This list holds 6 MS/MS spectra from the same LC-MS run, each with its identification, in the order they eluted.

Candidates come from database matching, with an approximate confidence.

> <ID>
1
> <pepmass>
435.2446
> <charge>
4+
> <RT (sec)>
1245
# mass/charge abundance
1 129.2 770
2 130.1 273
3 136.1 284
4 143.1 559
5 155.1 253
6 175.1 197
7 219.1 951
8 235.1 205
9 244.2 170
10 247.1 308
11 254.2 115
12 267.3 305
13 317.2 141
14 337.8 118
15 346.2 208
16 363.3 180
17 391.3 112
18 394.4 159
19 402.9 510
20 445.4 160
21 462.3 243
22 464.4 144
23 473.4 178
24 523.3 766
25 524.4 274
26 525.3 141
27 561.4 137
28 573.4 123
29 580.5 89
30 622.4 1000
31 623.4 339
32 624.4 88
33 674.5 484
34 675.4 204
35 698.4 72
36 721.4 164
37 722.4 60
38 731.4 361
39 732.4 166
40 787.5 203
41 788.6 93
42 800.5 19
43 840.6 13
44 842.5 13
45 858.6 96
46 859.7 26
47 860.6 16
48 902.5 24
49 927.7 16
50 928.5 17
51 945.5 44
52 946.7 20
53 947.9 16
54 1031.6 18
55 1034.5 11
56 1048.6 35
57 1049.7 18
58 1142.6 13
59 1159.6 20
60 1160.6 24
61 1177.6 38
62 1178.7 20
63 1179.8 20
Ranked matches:
* AVKYVECSALTQKGLK	90%
Neutral mass: 1736.949 Da
Annotation: 317.2 -> y3; 445.4 -> y4; 573.4 -> y5; 674.5 -> y6; 337.8 -> y6^2; 787.5 -> y7; 394.4 -> y7^2; 858.6 -> y8; 945.5 -> y9; 473.4 -> y9^2; 1048.6 -> y10; 1177.6 -> y11; 523.3 -> y14^3; 462.3 -> b4; 561.4 -> b5; 129.2 -> y1-H2O; 464.4 -> y9-H2O^2; 1159.6 -> y11-H2O; 1160.6 -> y11-NH3; 580.5 -> y11-H2O^2; 143.1 -> a2; 136.1 -> Imm-Y; 675.4 -> y6 isotope; 788.6 -> y7 isotope; 859.7 -> y8 isotope; 946.7 -> y9 isotope; 1049.7 -> y10 isotope; 1178.7 -> y11 isotope

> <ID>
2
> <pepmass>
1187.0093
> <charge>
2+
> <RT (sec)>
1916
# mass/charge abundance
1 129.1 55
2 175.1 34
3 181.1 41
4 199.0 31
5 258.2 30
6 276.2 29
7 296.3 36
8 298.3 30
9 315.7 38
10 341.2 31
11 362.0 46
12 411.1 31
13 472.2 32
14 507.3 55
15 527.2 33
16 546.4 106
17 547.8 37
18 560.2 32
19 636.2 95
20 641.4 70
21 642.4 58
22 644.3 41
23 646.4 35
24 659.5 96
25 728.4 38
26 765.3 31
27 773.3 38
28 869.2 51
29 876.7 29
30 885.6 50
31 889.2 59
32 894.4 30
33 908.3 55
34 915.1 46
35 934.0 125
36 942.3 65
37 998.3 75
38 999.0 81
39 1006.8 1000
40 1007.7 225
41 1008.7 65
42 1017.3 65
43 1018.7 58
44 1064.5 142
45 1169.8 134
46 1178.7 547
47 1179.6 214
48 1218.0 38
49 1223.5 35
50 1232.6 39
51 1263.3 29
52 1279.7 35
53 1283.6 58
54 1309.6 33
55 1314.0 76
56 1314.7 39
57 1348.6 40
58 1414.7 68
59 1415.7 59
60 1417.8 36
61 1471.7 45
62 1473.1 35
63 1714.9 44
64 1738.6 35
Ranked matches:
* MDDPTVNWSNERYEECKEK	90%
Neutral mass: 2372.004 Da
Annotation: 276.2 -> y2; 507.3 -> y4; 636.2 -> y5; 765.3 -> y6; 1414.7 -> y11; 1714.9 -> y13; 1006.8 -> y16^2; 362.0 -> b3; 560.2 -> b5; 659.5 -> b6; 773.3 -> b7; 934.0 -> b15^2; 129.1 -> y1-H2O; 258.2 -> y2-H2O; 1309.6 -> y10-H2O; 641.4 -> b6-H2O; 942.3 -> b8-NH3; 1415.7 -> y11 isotope

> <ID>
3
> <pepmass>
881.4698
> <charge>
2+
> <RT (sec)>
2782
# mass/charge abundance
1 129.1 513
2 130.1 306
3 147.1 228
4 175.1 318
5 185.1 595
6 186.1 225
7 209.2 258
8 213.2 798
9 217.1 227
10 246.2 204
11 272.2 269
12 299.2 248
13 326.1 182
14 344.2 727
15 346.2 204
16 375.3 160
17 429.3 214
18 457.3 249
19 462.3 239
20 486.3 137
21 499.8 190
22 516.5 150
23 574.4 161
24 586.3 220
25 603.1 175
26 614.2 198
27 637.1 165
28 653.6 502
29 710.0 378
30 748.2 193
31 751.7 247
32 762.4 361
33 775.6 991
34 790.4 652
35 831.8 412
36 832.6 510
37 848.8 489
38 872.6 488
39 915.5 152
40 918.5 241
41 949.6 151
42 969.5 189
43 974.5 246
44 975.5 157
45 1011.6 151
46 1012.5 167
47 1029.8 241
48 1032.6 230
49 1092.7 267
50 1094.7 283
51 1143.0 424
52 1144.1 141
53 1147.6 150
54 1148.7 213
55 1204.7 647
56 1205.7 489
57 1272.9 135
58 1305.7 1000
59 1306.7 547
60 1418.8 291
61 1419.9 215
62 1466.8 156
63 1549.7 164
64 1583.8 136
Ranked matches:
* VIMITGDNKGTAVAICR	90%
Neutral mass: 1760.925 Da
Annotation: 175.1 -> y1; 462.3 -> y4; 790.4 -> y8; 918.5 -> y9; 1032.6 -> y10; 1147.6 -> y11; 574.4 -> y11^2; 1204.7 -> y12; 603.1 -> y12^2; 1305.7 -> y13; 653.6 -> y13^2; 1418.8 -> y14; 710.0 -> y14^2; 1549.7 -> y15; 775.6 -> y15^2; 831.8 -> y16^2; 213.2 -> b2; 344.2 -> b3; 457.3 -> b4; 326.1 -> b3-H2O; 1011.6 -> b10-H2O; 1012.5 -> b10-NH3; 1466.8 -> b15-H2O; 185.1 -> a2; 429.3 -> a4; 872.6 -> precursor-H2O^2; 1205.7 -> y12 isotope; 1306.7 -> y13 isotope; 1419.9 -> y14 isotope

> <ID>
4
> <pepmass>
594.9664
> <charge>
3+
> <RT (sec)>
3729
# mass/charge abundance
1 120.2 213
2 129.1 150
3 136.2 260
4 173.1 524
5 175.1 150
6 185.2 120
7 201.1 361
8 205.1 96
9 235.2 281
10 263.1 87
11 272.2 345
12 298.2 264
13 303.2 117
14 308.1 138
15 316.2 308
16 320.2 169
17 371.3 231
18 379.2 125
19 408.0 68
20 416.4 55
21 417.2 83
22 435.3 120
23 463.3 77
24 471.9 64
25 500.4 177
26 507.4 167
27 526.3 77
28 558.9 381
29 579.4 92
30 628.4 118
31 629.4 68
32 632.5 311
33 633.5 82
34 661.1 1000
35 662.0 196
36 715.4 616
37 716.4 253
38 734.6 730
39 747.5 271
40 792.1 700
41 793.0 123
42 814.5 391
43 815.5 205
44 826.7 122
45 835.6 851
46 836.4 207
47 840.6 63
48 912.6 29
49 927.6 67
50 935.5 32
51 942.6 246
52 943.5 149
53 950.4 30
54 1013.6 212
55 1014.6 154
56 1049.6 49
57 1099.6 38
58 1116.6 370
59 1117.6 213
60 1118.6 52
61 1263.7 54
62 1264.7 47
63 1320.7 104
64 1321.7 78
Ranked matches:
* LSDFGFCAQVSKEVPR	90%
Neutral mass: 1781.877 Da
Annotation: 175.1 -> y1; 272.2 -> y2; 371.3 -> y3; 500.4 -> y4; 628.4 -> y5; 715.4 -> y6; 814.5 -> y7; 408.0 -> y7^2; 942.6 -> y8; 471.9 -> y8^2; 1013.6 -> y9; 507.4 -> y9^2; 1116.6 -> y10; 558.9 -> y10^2; 1263.7 -> y11; 632.5 -> y11^2; 1320.7 -> y12; 661.1 -> y12^2; 734.6 -> y13^2; 792.1 -> y14^2; 835.6 -> y15^2; 201.1 -> b2; 316.2 -> b3; 1099.6 -> y10-NH3; 298.2 -> b3-H2O; 747.5 -> b14-H2O^2; 173.1 -> a2; 120.2 -> Imm-F; 716.4 -> y6 isotope; 815.5 -> y7 isotope; 943.5 -> y8 isotope; 1014.6 -> y9 isotope; 1117.6 -> y10 isotope; 1264.7 -> y11 isotope; 1321.7 -> y12 isotope

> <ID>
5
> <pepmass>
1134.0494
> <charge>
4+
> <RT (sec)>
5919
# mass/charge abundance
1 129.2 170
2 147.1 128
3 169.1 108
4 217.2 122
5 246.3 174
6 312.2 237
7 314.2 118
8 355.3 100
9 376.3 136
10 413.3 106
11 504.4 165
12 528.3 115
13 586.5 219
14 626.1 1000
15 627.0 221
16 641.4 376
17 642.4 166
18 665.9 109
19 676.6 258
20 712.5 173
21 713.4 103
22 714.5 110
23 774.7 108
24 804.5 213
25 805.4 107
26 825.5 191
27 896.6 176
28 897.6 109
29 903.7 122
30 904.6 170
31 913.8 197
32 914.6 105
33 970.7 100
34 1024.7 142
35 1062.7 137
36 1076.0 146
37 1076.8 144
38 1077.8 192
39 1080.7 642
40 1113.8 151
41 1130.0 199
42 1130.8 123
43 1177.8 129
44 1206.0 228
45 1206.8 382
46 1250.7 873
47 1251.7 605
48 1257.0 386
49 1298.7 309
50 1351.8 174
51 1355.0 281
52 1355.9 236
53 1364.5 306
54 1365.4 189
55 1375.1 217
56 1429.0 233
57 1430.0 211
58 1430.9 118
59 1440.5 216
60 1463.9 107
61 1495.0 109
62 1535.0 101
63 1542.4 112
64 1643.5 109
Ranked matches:
* TDPVDIYKSWVNQMESQTGEASKLPYDVTPEQALAHEEVK	99%
Mass error: -0.2 ppm
Share of listed intensity explained: 56%
Neutral mass: 4532.168 Da
Annotation: 147.1 -> y1; 246.3 -> y2; 504.4 -> y4; 712.5 -> y6; 825.5 -> y7; 896.6 -> y8; 1024.7 -> y9; 1250.7 -> y11; 626.1 -> y11^2; 1351.8 -> y12; 676.6 -> y12^2; 913.8 -> y16^2; 1077.8 -> y19^2; 1177.8 -> y21^2; 1257.0 -> y23^2; 1364.5 -> y25^2; 1429.0 -> y26^2; 217.2 -> b2; 314.2 -> b3; 413.3 -> b4; 528.3 -> b5; 804.5 -> b7; 1355.0 -> b24^2; 1542.4 -> b27^2; 129.2 -> y1-H2O; 641.4 -> y5 or b6; 1130.0 -> precursor-H2O^4; 713.4 -> y6 isotope; 805.4 -> b7 isotope; 897.6 -> y8 isotope; 1251.7 -> y11 isotope

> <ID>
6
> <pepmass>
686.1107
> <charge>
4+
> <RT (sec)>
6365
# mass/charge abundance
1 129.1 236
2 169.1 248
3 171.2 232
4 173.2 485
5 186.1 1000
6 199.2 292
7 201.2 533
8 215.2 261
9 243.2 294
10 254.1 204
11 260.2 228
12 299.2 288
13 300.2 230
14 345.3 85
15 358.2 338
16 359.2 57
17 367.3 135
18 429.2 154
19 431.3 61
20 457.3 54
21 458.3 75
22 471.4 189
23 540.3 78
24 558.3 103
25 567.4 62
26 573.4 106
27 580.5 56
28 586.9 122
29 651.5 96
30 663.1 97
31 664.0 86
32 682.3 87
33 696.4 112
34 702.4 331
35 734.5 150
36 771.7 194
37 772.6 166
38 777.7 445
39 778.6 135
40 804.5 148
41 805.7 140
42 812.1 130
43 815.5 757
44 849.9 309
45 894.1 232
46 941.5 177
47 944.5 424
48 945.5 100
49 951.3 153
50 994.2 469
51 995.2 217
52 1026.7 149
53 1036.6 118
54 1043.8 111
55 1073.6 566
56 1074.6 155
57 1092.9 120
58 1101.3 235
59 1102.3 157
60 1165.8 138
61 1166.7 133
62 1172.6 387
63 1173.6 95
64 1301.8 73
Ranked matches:
* ANILEDVSLDELKNFVHAQCLELK	90%
Neutral mass: 2740.414 Da
Annotation: 260.2 -> y2; 367.3 -> y6^2; 804.5 -> y7; 941.5 -> y8; 1301.8 -> y11; 651.5 -> y11^2; 558.3 -> y14^3; 894.1 -> y15^2; 994.2 -> y17^2; 663.1 -> y17^3; 1043.8 -> y18^2; 696.4 -> y18^3; 1101.3 -> y19^2; 734.5 -> y19^3; 1165.8 -> y20^2; 815.5 -> y21^3; 186.1 -> b2; 299.2 -> b3; 129.1 -> y1-H2O; 243.2 -> y2-NH3; 169.1 -> b2-NH3; 471.4 -> y8^2 or y12-H2O^3; 777.7 -> y20^3 or b14^2

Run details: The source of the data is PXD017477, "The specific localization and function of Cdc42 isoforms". Material from Homo sapiens was analysed. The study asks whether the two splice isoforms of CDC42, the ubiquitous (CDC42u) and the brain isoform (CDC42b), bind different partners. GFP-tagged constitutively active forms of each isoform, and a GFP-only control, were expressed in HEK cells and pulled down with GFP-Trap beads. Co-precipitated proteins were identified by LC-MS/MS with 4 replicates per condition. Conditions of this sample: strain: HEK; material: cell lysate; extract: GFP-Trap immunoprecipitation, on-bead trypsin/LysC digest; time: 2 days after transfection. The peptides result from digestion with trypsin. Instrument: Orbitrap Fusion, HCD. The fragment scans are low resolution (about ±0.5 m/z).